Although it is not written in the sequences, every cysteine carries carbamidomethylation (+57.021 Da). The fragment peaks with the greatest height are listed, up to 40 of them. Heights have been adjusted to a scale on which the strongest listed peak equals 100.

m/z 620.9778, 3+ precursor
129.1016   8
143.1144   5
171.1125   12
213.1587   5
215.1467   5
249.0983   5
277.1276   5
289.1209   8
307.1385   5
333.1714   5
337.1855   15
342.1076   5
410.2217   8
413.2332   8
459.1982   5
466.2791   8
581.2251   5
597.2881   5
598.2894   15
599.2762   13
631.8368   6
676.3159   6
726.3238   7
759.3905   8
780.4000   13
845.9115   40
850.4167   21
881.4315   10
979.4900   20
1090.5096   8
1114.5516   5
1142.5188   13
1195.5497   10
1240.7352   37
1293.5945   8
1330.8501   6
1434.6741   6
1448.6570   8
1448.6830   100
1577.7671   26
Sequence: VAIEPGVPREVDEYCK - probable
Modified residues: only the fixed ones | Precursor mass error: +1.5 ppm | Species: Mus musculus | Neutral mass: 1859.912 Da
Ion assignments: y(1)-H2O+ at 129.1016, b(2)+ at 171.1125, y(2)+ at 307.1385, b(4)+ at 413.2332, b(12)++ at 631.8368, y(11)++ at 676.3159, y(14)++ at 845.9115, y(15)++ at 881.4315, y(9)+ at 1195.5497, y(12)+ at 1448.6830

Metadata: This one is from Mus musculus. Sample conditions: material: liver. Digestion: trypsin. MS instrument: TripleTOF 5600.